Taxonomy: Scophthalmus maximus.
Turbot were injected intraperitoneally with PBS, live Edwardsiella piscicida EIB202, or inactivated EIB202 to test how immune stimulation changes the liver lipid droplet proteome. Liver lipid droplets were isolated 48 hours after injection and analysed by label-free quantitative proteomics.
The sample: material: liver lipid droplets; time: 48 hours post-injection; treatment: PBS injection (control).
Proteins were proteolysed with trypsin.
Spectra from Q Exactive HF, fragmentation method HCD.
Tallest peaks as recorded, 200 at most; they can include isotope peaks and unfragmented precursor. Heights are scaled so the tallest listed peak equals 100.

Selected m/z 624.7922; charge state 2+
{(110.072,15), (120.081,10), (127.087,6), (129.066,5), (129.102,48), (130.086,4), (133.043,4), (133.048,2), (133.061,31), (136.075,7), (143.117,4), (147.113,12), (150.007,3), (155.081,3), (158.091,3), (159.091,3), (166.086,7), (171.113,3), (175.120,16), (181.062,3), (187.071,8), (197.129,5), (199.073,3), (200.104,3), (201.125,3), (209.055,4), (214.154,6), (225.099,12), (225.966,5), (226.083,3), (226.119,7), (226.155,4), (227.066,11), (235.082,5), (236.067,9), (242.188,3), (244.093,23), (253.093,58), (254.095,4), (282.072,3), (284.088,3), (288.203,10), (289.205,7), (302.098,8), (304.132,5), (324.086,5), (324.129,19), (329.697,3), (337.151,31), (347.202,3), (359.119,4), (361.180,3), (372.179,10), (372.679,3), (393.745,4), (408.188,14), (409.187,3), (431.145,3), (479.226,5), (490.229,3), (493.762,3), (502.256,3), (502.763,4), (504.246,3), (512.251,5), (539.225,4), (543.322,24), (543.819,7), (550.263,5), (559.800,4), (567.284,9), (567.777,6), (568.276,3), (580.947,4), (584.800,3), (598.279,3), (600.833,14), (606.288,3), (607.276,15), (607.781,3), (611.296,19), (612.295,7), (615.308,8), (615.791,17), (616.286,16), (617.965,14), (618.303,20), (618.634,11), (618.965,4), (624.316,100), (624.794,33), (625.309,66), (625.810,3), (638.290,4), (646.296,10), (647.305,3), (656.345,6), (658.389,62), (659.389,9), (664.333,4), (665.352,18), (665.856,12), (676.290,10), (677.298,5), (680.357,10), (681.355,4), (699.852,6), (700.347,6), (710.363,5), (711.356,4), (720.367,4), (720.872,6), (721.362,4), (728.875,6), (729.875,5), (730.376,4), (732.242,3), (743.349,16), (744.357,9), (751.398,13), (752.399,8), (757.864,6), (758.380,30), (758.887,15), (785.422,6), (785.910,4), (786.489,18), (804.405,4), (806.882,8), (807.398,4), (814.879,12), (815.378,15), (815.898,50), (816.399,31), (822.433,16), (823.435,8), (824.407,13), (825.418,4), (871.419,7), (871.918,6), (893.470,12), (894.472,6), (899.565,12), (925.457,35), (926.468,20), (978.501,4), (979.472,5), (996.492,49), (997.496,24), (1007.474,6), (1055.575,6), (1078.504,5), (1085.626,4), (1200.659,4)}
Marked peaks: 110.072 is imm. H; 120.081 is imm. F; 158.091 is y1-NH3; 175.120 is y1; 225.099 is a2; 235.082 is b2-H2O; 253.093 is b2; 254.095 is b2 iso1; 324.129 is b3; 490.229 is y9-NH3++; 539.225 is b5; 567.284 is y10++; 611.296 is y5; 612.295 is y5 iso1; 615.791 is precursor-H2O++; 624.794 is precursor++; 638.290 is b6; 710.363 is y6; 824.407 is y7; 925.457 is y8; 926.468 is y8 iso1; 979.472 is y9-NH3; 996.492 is y9; 997.496 is y9 iso1
Peptide call: DHATNVGTMFR (very strong, 99%)
Mods: none
Chemical formula: C52H81N17O17S
Calculated mass: 1247.5717 Da
Matched intensity: 23%
Backbone bonds with an ion: 7 of 10
Measured neutral mass: 1247.570 Da
Likely interfering peptide: DQDGEEDGEIKPTLTAR [z=3] - 244.093 is b2; 347.202 is y3; 359.119 is b3; 658.389 is y6; 786.489 is y7; 899.565 is y8; 1085.626 is y10; 1200.659 is y11